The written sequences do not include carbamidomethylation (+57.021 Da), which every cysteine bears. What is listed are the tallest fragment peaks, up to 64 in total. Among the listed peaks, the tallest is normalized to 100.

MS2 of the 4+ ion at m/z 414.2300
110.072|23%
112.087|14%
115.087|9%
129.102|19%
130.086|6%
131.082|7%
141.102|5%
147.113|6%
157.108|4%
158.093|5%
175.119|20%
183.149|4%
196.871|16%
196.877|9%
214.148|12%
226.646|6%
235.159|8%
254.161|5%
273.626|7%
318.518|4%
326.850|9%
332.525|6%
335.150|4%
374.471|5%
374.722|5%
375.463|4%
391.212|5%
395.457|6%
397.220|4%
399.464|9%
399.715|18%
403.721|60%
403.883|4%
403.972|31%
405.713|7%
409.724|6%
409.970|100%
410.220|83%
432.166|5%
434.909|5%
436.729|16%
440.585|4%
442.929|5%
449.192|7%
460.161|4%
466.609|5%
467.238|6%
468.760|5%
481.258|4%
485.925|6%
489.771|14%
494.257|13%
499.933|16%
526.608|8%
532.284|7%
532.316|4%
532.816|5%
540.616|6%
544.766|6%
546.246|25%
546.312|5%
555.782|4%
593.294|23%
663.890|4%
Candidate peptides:
  RRRPSEGRLPNCR [90%]
Modified residues: only the fixed ones; Theoretical neutral mass: 1652.8754 Da; Error: +9.4 ppm; Source protein: Retinoic acid-induced protein 1 (RAI1, Q7Z5J4); Precursor neutral mass: 1652.891 Da; Stretches of unproven order: S5-E6, G7-R8
What each peak is:
110.072|23% "?"
112.087|14% "imm(R-NH3)"
115.087|9% "?"
129.102|19% "?"
130.086|6% "?"
131.082|7% "?"
141.102|5% "?"
147.113|6% "?"
157.108|4% "b2 2+"
158.093|5% "y1-NH3"
175.119|20% "y1"
183.149|4% "?"
196.871|16% "?"
196.877|9% "?"
214.148|12% "?"
226.646|6% "b3-NH3 2+"
235.159|8% "b3 2+"
254.161|5% "?"
273.626|7% "y4 2+"
318.518|4% "?"
326.850|9% "?"
332.525|6% "b8 3+"
335.150|4% "y2"
374.471|5% "?"
374.722|5% "?"
375.463|4% "?"
391.212|5% "?"
395.457|6% "?"
397.220|4% "?"
399.464|9% "?"
399.715|18% "?"
403.721|60% "?"
403.883|4% "?"
403.972|31% "?"
405.713|7% "?"
409.724|6% "precursor-H2O 4+"
409.970|100% "precursor-NH3 4+"
410.220|83% "precursor-NH3 4+ 13C"
432.166|5% "y3-NH3"
434.909|5% "?"
436.729|16% "y7 2+"
440.585|4% "b11 3+"
442.929|5% "?"
449.192|7% "y3"
460.161|4% "?"
466.609|5% "?"
467.238|6% "?"
468.760|5% "?"
481.258|4% "?"
485.925|6% "?"
489.771|14% "b8-NH3 2+"
494.257|13% "?"
499.933|16% "y12 3+"
526.608|8% "?"
532.284|7% "?"
532.316|4% "?"
532.816|5% "?"
540.616|6% "?"
544.766|6% "y9 2+"
546.246|25% "y4"
546.312|5% "b9-NH3 2+"
555.782|4% "?"
593.294|23% "y10 2+"
663.890|4% "?"

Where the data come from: The sample was prepared from Homo sapiens. Experimental condition: strain: HEK293; material: cells; fraction: 04. Enzymatic digestion was performed using trypsin. Fragmentation = HCD.